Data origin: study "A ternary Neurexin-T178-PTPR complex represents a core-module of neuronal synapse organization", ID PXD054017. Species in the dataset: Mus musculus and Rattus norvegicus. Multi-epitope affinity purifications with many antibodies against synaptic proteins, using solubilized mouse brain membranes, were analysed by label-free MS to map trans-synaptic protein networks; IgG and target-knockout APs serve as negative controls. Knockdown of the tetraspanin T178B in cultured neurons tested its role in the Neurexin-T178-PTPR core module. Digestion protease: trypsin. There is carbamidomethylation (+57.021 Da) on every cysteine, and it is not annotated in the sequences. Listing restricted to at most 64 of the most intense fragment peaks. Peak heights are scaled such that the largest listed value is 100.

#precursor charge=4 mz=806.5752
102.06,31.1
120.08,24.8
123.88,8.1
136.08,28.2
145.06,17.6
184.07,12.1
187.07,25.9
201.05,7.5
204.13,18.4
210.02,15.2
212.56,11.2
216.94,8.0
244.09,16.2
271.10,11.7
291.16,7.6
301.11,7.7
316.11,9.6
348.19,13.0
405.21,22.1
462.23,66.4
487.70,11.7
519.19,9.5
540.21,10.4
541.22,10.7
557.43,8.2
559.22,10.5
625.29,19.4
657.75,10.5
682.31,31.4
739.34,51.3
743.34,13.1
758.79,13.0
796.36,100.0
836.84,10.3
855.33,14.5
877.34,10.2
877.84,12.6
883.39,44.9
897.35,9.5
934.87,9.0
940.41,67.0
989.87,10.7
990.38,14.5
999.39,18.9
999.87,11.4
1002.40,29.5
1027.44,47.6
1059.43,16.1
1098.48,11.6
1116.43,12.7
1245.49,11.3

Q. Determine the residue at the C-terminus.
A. Lysine, written K.

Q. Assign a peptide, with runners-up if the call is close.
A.
1. GGSGGSHGGGSGFGGESGGSYGGGEEASGSGGGYGGGSGK [0.99]

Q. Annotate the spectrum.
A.
| m/z | ion |
|---|---|
| 796.36 | y(10) |
| 940.41 | y(12) |
| 462.23 | y(6) |
| 739.34 | y(9) |
| 1027.44 | y(13) |
| 883.39 | y(11) |
| 682.31 | y(8) |
| 102.06 | immonium E |
| 1002.40 | b(13) |
| 136.08 | immonium Y |
| 187.07 | internal GE |
| 120.08 | immonium F |
| 405.21 | y(5) |
| 625.29 | y(7) |
| 204.13 | y(2) |
| 145.06 | internal GS |
| 244.09 | internal GGE |
| 1059.43 | b(14) |
| 990.38 | b(25)-18^2+i |
| 855.33 | b(12) |
| 348.19 | y(4) |
| 1116.43 | b(15) |
| 184.07 | b(3)-18 |
| 1098.48 | y(14) |
| 1245.49 | b(16) |
| 989.87 | b(25)-18^2 |
| 541.22 | y(14)-17^2 |
| 657.75 | b(17)-18^2 |
| 540.21 | b(7) |
| 836.84 | y(20)-18^2 |
| 877.34 | b(22)^2 |
| 316.11 | internal GEE |
| 301.11 | internal GGGE |
| 291.16 | y(3) |

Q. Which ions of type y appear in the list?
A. y2, y3, y4, y5, y6, y7, y8, y9, y10, y11, y12, y13 and y14.

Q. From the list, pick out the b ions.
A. b7, b12, b13, b14, b15, b16 and b22.

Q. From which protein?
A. Keratin, type I cytoskeletal 9 (KRT9, P35527, Homo sapiens), residues 580 to 619.

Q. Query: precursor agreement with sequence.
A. The m/z should be 806.5759 in theory, so the error is -0.8 ppm.